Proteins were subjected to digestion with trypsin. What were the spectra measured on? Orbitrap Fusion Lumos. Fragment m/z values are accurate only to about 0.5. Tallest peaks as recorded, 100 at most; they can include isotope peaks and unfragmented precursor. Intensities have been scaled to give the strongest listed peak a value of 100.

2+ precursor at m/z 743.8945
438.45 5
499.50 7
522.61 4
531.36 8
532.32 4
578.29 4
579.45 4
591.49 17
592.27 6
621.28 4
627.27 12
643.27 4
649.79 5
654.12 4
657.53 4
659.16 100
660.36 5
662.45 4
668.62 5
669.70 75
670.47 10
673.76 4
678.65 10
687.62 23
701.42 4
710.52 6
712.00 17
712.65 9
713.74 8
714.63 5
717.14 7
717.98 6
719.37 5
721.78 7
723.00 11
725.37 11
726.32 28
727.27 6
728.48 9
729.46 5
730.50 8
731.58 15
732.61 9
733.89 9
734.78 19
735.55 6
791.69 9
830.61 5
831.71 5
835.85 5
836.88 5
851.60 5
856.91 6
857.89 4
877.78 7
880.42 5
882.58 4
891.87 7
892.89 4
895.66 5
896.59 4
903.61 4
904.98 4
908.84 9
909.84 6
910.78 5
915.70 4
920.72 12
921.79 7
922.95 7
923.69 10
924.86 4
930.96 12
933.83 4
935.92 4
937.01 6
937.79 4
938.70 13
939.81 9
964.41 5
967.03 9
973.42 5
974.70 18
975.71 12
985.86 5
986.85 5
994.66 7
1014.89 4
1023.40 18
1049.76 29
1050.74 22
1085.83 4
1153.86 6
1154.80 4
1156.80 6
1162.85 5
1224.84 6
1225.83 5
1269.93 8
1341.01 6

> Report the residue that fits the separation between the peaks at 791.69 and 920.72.
Observed difference: 129.03. Matching residue: glutamate (E). Residue mass: 129.04.

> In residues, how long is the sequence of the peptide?
It has 14 residues.

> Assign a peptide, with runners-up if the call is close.
LGPGLEELM(ox)EALAK
Reliability: 99%

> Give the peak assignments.
b5+ = 438.45, y5+ = 531.36, y12++ = 659.16, y13++ = 687.62, y7+ = 791.69, y8-NH3+ = 903.61, y8+ = 920.72, y8+ isotope = 921.79, b9-H2O+ = 938.70, b9-H2O+ isotope = 939.81, y9+ = 1049.76, y9+ isotope = 1050.74, b10+ = 1085.83, b11+ = 1156.80, y10+ = 1162.85, b12+ = 1269.93

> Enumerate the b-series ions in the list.
b5, b10, b11 and b12.

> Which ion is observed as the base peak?
m/z 659.16 is identified as y12++, representing the last 12 residues (PGLEELMEALAK), charge 2+.